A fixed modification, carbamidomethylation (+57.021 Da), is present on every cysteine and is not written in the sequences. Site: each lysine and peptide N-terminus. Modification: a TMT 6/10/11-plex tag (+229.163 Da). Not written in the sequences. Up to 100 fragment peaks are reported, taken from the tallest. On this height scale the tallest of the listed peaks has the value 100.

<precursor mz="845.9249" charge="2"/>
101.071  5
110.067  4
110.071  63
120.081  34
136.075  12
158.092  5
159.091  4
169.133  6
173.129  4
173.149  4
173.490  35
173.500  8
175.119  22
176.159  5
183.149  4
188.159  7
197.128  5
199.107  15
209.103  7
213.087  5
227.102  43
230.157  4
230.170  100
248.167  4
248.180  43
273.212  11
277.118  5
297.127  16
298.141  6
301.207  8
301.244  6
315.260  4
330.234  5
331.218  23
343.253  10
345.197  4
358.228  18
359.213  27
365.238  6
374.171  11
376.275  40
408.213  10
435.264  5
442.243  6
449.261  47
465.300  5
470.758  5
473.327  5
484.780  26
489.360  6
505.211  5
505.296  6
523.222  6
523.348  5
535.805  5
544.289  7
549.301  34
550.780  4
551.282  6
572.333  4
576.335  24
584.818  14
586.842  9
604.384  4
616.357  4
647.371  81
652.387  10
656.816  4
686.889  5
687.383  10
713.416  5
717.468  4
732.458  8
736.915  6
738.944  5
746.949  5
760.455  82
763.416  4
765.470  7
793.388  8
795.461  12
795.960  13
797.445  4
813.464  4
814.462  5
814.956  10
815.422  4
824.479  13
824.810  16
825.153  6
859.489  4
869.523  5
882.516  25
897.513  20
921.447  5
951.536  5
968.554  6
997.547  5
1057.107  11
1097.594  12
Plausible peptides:
* QFAAIHAEAPEFM (confidence 0.99)
Molecular formula: C75[13C]4H116N17[15N]O21S; Calculated monoisotopic mass: 1689.8388 Da; Intensity explained: 48%; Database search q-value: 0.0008; Observed mass: 1689.835 Da
Matched peaks:
ion	m/z
cleaved tag	230.170
b5	760.455
b4	647.371
imm. H	110.071
b6^2	449.261
imm. F	120.081
b8^2	549.301
b7^2	484.780
b3	576.335
b6	897.513
b1	358.228
y2	297.127
b9^2	584.818
b8	1097.594
internal PEF	374.171
a5	732.458
y4	523.222
b7	968.554
b2	505.296
internal EAP	298.141
a6	869.523
a1	330.234
y4-H2O	505.211
imm. Q	101.071

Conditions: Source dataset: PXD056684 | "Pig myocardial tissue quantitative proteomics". Taxonomy: Sus scrofa domesticus. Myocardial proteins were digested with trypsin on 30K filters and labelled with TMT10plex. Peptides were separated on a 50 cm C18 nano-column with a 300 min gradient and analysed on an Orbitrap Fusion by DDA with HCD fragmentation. Recorded for this sample: strain: Large White; material: myocardial tissue. Enzyme used for proteolysis: trypsin. The spectra come from Orbitrap Fusion, and fragmentation was by HCD.